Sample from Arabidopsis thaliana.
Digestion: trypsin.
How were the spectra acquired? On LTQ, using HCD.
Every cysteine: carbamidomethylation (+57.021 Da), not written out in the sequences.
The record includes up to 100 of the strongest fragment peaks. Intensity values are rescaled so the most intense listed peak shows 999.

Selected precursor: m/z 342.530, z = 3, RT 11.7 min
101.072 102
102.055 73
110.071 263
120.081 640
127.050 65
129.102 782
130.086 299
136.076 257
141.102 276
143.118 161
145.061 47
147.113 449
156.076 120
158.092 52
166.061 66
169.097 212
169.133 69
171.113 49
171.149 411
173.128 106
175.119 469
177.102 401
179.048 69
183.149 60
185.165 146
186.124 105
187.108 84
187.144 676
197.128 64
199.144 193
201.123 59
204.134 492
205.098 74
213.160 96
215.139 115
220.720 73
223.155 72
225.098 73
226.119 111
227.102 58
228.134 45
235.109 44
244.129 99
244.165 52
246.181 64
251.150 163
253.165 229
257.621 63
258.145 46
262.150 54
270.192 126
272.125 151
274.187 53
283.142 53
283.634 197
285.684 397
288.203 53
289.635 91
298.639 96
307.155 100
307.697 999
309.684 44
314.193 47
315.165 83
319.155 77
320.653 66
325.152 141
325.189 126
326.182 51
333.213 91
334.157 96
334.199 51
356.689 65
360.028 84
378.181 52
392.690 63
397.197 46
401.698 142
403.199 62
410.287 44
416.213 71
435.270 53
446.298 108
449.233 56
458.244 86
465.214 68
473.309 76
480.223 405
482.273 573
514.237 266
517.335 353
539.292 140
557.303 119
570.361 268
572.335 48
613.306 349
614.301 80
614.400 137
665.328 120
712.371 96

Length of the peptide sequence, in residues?
Residue count: 9.

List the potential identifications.
- TLVVVSHDR 99%

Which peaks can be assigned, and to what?
| m/z | ion |
|---|---|
| 110.071 | imm H |
| 158.092 | y1-NH3 |
| 175.119 | y1 |
| 187.144 | a2 |
| 197.128 | b2-H2O |
| 205.098 | y3-H2O++ |
| 215.139 | b2 |
| 257.621 | y4++ |
| 298.639 | y5-NH3++ |
| 307.155 | y5++ |
| 356.689 | y6++ |
| 514.237 | y4 |
| 613.306 | y5 |
| 712.371 | y6 |

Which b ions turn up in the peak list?
b2.

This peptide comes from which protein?
ABC transporter F family member 4 (ABCF4, Q9M1H3), residues 368 to 376.

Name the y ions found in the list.
y1, y4, y5 and y6.

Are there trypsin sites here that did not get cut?
It has none.